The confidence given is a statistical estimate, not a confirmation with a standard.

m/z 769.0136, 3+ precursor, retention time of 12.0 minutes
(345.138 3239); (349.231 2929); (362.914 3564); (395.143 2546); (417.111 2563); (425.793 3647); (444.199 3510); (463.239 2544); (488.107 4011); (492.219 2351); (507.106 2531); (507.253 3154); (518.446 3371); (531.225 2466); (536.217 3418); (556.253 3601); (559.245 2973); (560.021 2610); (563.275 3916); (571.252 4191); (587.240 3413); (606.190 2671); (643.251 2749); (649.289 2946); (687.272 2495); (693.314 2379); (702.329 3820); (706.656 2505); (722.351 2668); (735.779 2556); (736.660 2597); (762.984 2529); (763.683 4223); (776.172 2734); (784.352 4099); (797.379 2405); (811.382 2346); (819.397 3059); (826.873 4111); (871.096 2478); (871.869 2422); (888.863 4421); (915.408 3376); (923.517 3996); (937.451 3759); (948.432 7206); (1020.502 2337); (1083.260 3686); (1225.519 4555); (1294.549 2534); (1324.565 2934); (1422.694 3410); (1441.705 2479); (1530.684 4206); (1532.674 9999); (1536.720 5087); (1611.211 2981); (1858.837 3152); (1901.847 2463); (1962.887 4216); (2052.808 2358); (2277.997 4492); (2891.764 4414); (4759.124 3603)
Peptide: EVNPSQEVQQAM[+15.9949]EQQTSAER
Estimated confidence: high, 90%
Also possible: none
PTMs: oxidation on M12 | Precursor error: -4.3 ppm | Share of listed intensity explained: 12% | Backbone bonds with an ion: 6 of 19 | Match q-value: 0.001 | From protein: Bifunctional short chain isoprenyl diphosphate synthase (ids, Q9HSA8) | Organism: Halobacterium salinarum | Neutral mass: 2304.019 Da | Order taken from the database: E1-N3, P4-E7, V8-Q9, Q10-M12, T16-R20
Assigned peaks:
563.275 → y5
784.352 → b7
819.397 → y7
948.432 → y8
1294.549 → y11
1962.887 → y17

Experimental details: The material is from Halobacterium salinarum NRC-1. Experimental condition: strain: NRC-1; material: cell envelope extract; extract: cell envelope proteins, tryptic digest. The protease used was trypsin. The mass spectrometer was maXis.